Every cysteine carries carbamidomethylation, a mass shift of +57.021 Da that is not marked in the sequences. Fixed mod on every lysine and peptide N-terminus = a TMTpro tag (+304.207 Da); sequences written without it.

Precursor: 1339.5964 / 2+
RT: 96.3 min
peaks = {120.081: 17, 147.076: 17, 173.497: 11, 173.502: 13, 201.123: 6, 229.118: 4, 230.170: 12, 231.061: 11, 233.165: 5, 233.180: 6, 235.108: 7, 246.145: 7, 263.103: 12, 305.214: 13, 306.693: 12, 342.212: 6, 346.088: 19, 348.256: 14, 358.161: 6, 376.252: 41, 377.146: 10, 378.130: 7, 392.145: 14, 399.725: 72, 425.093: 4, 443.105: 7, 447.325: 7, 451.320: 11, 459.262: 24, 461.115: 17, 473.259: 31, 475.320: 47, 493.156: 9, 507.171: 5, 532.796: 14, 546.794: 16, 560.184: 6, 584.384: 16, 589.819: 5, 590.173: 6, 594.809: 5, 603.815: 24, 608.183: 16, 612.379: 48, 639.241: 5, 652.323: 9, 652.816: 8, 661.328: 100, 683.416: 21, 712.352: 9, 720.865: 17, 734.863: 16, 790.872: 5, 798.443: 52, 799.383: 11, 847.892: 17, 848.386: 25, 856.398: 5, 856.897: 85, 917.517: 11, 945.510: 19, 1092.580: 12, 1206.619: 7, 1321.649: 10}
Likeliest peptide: AVHADFFNDFEDLFDDDDVQ
Match confidence: 99%
Modified residues: only the fixed ones
Formula: C114[13C]7H165N25[15N]2O42
Calculated mass: 2677.1781 Da
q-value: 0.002
Peak annotations:
* 856.897 = b12^2
* 798.443 = b5
* 612.379 = b3
* 475.320 = b2
* 376.252 = b1
* 848.386 = b12-17^2
* 683.416 = b4
* 945.510 = b6
* 346.088 = int(DDD)
* 847.892 = b12-18^2
* 120.081 = Imm-F
* 461.115 = int(DDDD)
* 147.076 = y1
* 734.863 = b10^2
* 584.384 = a3
* 348.256 = a1
* 392.145 = int(DFE)
* 305.214 = tag ion
* 1092.580 = b7
* 263.103 = int(DF)
* 917.517 = a6
* 231.061 = int(DD)
* 799.383 = b11^2
* 1321.649 = b9
* 377.146 = int(FND)
* 493.156 = int(FDDD)
* 447.325 = a2
* 246.145 = y2
* 1206.619 = b8
* 378.130 = int(FDD)
* 235.108 = int(DF-28)
* 358.161 = int(EDL)
* 507.171 = int(DFED)
* 790.872 = b11-17^2
* 229.118 = y2-17

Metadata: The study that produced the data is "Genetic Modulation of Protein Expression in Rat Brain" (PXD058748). The sample comes from Rattus norvegicus. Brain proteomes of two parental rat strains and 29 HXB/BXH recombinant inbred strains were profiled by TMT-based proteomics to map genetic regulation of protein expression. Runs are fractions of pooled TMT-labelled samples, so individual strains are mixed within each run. Sample conditions: material: whole brain. The protease used was trypsin. Instrument: Orbitrap Fusion (fragmentation by HCD).